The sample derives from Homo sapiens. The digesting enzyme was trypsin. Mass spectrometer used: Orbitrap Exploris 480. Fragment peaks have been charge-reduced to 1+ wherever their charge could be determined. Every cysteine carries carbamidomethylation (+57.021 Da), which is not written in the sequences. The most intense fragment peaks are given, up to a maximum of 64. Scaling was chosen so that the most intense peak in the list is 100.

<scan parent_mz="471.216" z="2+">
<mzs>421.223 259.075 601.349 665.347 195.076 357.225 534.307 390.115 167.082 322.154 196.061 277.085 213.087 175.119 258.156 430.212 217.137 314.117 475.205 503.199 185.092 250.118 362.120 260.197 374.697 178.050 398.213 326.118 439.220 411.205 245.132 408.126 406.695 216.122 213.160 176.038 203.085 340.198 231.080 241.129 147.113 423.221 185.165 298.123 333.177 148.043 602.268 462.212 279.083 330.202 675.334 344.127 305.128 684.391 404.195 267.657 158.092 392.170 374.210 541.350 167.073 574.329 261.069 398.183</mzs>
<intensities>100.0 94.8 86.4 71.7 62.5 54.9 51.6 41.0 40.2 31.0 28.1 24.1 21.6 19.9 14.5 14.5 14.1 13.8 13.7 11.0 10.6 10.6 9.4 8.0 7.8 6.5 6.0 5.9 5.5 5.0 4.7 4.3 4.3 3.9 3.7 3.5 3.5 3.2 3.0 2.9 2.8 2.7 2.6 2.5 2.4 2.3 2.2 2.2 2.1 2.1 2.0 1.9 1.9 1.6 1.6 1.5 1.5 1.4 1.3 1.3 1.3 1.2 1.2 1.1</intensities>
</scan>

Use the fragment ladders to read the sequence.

The precursor ion (m/z 471.216, charge 2+) has a neutral mass of 940.417 Da.

y series, read from the C-terminus, beginning at water plus a proton (19.018):
y1 175.119: +156.101 = R
y2 322.154: +147.035 = M(+15.99)
y3 421.223: +99.069 = V
y4 534.307: +113.084 = L/I
y5 665.347: +131.040 = M
Spacing between the final y ion and MH+: 276.08 = possibly E + M(+15.99)

The b ions, taken from the N-terminus, build up from a proton (1.007):
b2 277.085: +276.078 = possibly E + M(+15.99)
b3 408.126: +131.041 = M

That gives <276.078>MLVM(ox)R; these steps do not settle the rest. Read L as L or I.

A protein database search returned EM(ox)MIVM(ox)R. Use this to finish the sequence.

276.078 = EM(ox) (calculated 276.078)
Whole peptide: calculated 940.418 Da, measured 940.417.

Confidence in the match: high
Annotation: y3 = 421.22; b2-H2O = 259.08; y5-CH4SO = 601.35; y5 = 665.35; y3-CH4SO = 357.23; y4 = 534.31; b3-H2O = 390.12; y2 = 322.15; b2 = 277.09; b2-CH4SO = 213.09; y1 = 175.12; y2-CH4SO = 258.16; int MI-CO = 217.14; b4-H2O = 503.20; y6-CH4SO^2 = 374.70; precursor-CH4SO^2 = 439.22; int MI = 245.13; b3 = 408.13; y6^2 = 406.70; int IV = 213.16; int IV-CO = 185.17; y5^2 = 333.18; b5-H2O = 602.27; precursor-H2O^2 = 462.21; int M(ox)M = 279.08; b3-CH4SO = 344.13; y2-NH3 = 305.13; y3-NH3 = 404.20; y4^2 = 267.66; y1-NH3 = 158.09; int M(ox)MI = 392.17; y6-NH3^2 = 398.18